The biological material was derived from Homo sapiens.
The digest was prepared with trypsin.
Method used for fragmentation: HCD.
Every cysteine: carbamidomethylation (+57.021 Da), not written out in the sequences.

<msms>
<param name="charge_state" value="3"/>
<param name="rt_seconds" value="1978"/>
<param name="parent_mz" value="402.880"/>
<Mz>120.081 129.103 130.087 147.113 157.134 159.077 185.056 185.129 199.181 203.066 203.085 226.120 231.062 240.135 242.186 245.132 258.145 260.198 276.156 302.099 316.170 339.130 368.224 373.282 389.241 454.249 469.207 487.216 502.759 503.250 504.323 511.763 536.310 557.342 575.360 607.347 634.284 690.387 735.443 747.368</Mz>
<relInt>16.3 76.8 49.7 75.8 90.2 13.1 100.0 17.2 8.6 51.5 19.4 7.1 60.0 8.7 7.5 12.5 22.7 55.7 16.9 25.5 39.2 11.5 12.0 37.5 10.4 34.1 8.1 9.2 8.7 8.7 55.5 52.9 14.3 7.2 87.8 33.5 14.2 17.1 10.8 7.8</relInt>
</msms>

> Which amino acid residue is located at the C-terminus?
K = lysine.

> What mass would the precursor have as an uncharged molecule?
(m/z − 1.00728) × 3 = 1205.618 Da.

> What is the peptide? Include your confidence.
ALDGDKAFLEK (probable)

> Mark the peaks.
120.081 is immonium F, 129.103 is y1-H2O, 130.087 is y1-NH3, 147.113 is y1, 157.134 is a2, 185.129 is b2, 258.145 is y2-H2O, 276.156 is y2, 368.224 is y6²⁺, 389.241 is y3, 454.249 is y8²⁺, 502.759 is y9-H2O²⁺, 503.250 is y9-NH3²⁺, 511.763 is y9²⁺, 536.310 is y4, 607.347 is y5, 735.443 is y6

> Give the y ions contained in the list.
y1, y2, y3, y4, y5, y6, y8 and y9.

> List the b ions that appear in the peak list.
b2.